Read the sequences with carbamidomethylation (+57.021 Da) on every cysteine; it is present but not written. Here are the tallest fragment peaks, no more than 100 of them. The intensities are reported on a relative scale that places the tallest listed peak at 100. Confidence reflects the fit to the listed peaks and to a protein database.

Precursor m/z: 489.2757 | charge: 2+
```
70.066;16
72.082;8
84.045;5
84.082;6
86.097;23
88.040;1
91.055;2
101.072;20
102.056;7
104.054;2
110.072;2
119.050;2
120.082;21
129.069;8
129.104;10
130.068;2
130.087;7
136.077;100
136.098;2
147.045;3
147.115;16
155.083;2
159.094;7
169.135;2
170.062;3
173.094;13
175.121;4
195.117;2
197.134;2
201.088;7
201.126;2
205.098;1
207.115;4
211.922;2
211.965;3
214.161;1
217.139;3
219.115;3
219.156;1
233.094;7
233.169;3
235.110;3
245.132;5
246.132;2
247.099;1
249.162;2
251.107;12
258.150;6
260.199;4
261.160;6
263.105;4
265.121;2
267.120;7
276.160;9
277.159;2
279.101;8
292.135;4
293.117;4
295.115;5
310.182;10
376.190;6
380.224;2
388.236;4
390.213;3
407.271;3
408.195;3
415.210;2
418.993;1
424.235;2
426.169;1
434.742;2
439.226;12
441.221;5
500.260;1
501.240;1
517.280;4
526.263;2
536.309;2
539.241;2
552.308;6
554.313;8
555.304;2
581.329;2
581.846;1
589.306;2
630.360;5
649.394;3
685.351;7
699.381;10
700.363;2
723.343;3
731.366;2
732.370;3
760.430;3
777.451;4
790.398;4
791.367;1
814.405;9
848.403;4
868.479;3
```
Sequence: AEQLEFIK, probability 85% / something else, probability 15%
Chemical formula: C45H72N10O14 | Precursor error: +14.2 ppm | Explained intensity: 29% | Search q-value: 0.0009 | Protein match: Laminin subunit beta-1 (LAMB1, P07942) | Taxon: Homo sapiens | Neutral mass: 976.537 Da | Specificity: one end was not made by the enzyme
Fragment assignments: 84.045 Imm-E-H2O; 84.082 Imm-K-NH3; 86.097 Imm-L/I; 101.072 Imm-Q; 102.056 Imm-E; 120.082 Imm-F; 129.104 y1-H2O; 130.087 y1-NH3; 147.115 y1; 173.094 a2; 201.088 b2; 260.199 y2; 380.224 y6-H2O 2+; 407.271 y3; 536.309 y4; 649.394 y5; 760.430 y6-NH3; 777.451 y6; 814.405 b7-NH3

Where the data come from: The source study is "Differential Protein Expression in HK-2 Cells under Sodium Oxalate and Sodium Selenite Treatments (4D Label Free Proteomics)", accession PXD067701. Sample source (organism): Homo sapiens. Sample details: strain: HK-2; material: cells. enzyme=trypsin. Spectra from Q Exactive, fragmentation method HCD.